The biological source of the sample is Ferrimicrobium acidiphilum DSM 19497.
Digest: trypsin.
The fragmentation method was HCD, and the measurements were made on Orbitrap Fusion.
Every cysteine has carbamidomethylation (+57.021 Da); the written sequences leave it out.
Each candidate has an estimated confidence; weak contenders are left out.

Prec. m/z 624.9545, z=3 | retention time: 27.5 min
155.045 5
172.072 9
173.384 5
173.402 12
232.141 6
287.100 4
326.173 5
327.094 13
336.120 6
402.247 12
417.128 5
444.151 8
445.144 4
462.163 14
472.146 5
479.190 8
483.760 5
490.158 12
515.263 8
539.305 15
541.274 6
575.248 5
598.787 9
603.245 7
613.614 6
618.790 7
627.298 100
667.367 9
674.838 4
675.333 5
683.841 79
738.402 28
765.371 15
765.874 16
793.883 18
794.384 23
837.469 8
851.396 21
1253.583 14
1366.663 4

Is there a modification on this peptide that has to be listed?
No modification to report.

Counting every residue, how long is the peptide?
Residues: 18.

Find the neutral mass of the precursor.
The m/z less the proton mass (1.00728), all multiplied by 3, is 1871.842 Da.

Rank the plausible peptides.
- GNDGYIGDDEVAQHGIGR | 0.99

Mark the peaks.
m/z 155.05: b2-NH3
m/z 172.07: b2
m/z 232.14: y2
m/z 287.10: b3
m/z 327.09: b4-NH3
m/z 336.12: int(DGY)
m/z 402.25: y4
m/z 417.13: int(GDDE)
m/z 483.76: y9++
m/z 490.16: b5-NH3
m/z 539.31: y5
m/z 541.27: y10++
m/z 598.79: y11++
m/z 603.25: b6-NH3
m/z 618.79: y12-NH3++
m/z 627.30: y12++
m/z 667.37: y6
m/z 674.84: y13-H2O++
m/z 675.33: y13-NH3++
m/z 683.84: y13++
m/z 738.40: y7
m/z 765.37: y14++
m/z 765.87: y14++ isotope
m/z 793.88: y15++
m/z 794.38: y15++ isotope
m/z 837.47: y8
m/z 851.40: y16++
m/z 1253.58: y12
m/z 1366.66: y13

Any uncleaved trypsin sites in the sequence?
Zero.

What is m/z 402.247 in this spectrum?
The m/z 402.247 peak is y4, meaning the last 4 residues (GIGR), charge 1+.

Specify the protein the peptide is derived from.
1,4-dihydroxy-2-naphthoyl-CoA synthase (menB1, A0A0D8FU93), residues 81 to 98.